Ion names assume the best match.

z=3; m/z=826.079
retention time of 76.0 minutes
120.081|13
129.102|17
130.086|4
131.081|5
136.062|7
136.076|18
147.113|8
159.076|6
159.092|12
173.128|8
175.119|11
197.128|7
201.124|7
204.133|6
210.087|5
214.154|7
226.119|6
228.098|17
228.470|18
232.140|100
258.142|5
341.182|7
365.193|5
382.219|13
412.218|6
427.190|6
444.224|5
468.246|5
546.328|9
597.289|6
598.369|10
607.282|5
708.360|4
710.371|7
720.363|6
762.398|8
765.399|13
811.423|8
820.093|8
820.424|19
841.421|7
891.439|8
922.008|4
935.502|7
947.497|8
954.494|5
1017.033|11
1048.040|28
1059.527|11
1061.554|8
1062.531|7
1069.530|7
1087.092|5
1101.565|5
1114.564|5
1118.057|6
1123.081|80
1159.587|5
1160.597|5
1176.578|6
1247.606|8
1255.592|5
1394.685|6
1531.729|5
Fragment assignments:
147.113  y1+ +K
546.328  y5+
762.398  y7+ +TD
891.439  y8+ +E
1061.554  y10+ +GL
1176.578  y11+ +D
1247.606  y12+ +A
1394.685  y13+ +F
1531.729  y14+ +H
1059.527  y19++
1159.587  y21++ +SL
159.076  b2+ +AS
129.102  y1-H2O+
130.086  y1-NH3+
258.142  y2-NH3+
228.098  b3-H2O+
341.182  b4-H2O+
131.081  a2+
120.081  F immonium
Suggested sequence: ASSLSEELKHFADGLETDGTLQK
Conf.: almost certain, 99%
Calculated mass: 2475.2129 Da
Matched intensity: 23%
Bonds covered: 11 of 22
From protein: Kinetochore-associated protein DSN1 homolog (DSN1, Q9H410)
Order not fixed by the main ion series: A1-S2, S3-L4, S5-K9, G14-L15, T17-D18, G19-Q22

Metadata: The biological source of the sample is Homo sapiens. Sample conditions: strain: HEK-293T; material: nuclear extract; extract: mNeonGreen-Trap immunoprecipitation. Digestion protease: trypsin. Tandem mass spectra were obtained on Orbitrap Exploris 480 by means of HCD fragmentation.